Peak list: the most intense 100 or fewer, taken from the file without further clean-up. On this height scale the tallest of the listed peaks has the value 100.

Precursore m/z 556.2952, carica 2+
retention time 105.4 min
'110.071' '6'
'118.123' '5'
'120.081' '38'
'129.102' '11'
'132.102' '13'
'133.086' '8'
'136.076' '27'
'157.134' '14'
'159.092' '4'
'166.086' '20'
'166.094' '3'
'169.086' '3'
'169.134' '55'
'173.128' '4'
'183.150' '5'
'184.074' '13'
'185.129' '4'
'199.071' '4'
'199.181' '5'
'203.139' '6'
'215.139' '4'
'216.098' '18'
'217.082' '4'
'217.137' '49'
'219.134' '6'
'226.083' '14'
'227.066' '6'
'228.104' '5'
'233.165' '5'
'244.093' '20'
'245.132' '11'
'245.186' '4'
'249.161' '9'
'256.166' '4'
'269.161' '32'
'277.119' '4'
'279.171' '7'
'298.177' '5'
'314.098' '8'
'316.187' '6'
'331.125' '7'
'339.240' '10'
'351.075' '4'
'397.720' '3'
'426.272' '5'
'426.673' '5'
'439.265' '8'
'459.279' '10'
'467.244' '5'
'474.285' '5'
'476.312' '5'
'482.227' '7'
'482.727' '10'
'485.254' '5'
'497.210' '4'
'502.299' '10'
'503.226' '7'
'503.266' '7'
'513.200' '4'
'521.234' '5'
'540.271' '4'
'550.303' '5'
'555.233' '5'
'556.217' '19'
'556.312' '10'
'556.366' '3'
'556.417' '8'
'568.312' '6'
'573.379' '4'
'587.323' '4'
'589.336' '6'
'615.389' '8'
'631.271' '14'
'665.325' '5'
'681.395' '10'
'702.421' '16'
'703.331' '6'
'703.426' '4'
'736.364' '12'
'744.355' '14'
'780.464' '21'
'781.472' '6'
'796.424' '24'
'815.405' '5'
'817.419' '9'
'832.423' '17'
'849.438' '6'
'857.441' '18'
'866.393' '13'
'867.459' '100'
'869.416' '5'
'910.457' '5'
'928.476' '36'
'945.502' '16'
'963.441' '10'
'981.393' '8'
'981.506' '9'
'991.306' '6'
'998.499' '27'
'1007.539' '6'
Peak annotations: 110.071 -> imm. H, 132.102 -> y1, 217.137 -> a2, 245.132 -> b2, 269.161 -> y2, 439.265 -> y4, 550.303 -> y5-H2O, 568.312 -> y5, 681.395 -> y6, 796.424 -> y7, 867.459 -> y8, 998.499 -> y9
Best candidate: LMADLEGLHL
Estimated confidence: high
Also possible: -
Mods: none
Elemental formula: C49H82N12O15S
Calculated mass: 1110.5743 Da
Mass error: +1.4 ppm
Share of listed intensity explained: 26%
Backbone bonds with an ion: 8 of 9
Source protein: AP-3 complex subunit beta-1 (AP3B1, O00203)
Protein positions: 842-851
Order not fixed by the main ion series: G7-L8
Probably co-isolated: NESPLKYLF/2 at m/z 555.80, with 166.086 -> y1, 244.093 -> b2, 279.171 -> y2, 331.125 -> b3, 780.464 -> y6, 832.423 -> b7, 945.502 -> b8

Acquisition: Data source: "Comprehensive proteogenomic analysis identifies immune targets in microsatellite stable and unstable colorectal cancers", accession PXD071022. Sample origin: Homo sapiens. Sample details: material: primary tumor tissue (rectum); clinical group: rectum adenocarcinoma; extract: HLA class I peptides (W6/32 immunoprecipitation). Note that the peptides were measured with no protease digestion. The mass spectrometer used for acquisition was Orbitrap Ascend.